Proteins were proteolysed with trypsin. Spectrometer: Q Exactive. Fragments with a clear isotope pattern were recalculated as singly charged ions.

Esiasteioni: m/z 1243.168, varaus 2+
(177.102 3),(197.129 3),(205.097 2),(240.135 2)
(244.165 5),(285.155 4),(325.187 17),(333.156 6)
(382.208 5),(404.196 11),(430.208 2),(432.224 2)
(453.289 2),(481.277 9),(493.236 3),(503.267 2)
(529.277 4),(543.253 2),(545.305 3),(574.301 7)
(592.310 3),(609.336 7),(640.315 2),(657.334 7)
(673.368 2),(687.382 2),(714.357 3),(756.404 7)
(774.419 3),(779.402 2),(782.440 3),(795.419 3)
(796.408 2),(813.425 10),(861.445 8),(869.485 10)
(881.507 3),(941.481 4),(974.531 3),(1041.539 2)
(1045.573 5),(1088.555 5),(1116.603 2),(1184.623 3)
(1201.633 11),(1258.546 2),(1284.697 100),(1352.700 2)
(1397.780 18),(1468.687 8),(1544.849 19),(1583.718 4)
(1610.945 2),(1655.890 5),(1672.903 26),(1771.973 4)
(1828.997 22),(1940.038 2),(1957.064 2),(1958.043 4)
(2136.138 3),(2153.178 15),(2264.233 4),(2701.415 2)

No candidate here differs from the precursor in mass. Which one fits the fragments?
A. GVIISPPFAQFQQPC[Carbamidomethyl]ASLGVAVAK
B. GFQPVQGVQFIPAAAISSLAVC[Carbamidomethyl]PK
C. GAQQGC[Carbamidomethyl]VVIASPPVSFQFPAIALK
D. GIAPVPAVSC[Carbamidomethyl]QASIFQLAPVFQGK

B fits best.

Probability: 99%
Peak annotations:
a2 177.10
internal-PV 197.13
b2 205.10
internal-PAA 240.14
y2 244.17
internal-VQG 285.16
internal-QPV 325.19
b3 333.16
internal-PVQG 382.21
y3 404.20
b4 430.21
internal-GVQF 432.22
internal-PVQGV 481.28
y4 503.27
b5 529.28
y5 574.30
internal-PVQGVQ 609.34
b6-NH3 640.32
b6 657.33
y6 687.38
b7 714.36
y7-H2O 756.40
y7 774.42
b8-H2O 795.42
b8-NH3 796.41
b8 813.43
y8 861.45
b9 941.48
y9 974.53
y10 1045.57
b10 1088.56
y11 1116.60
b11-NH3 1184.62
b11 1201.63
y13 1284.70
b13-NH3 1352.70
y14 1397.78
y15 1544.85
y16-NH3 1655.89
y16 1672.90
y17 1771.97
y18 1829.00
y19-NH3 1940.04
y19 1957.06
y21-NH3 2136.14
y21 2153.18
y22-NH3 2264.23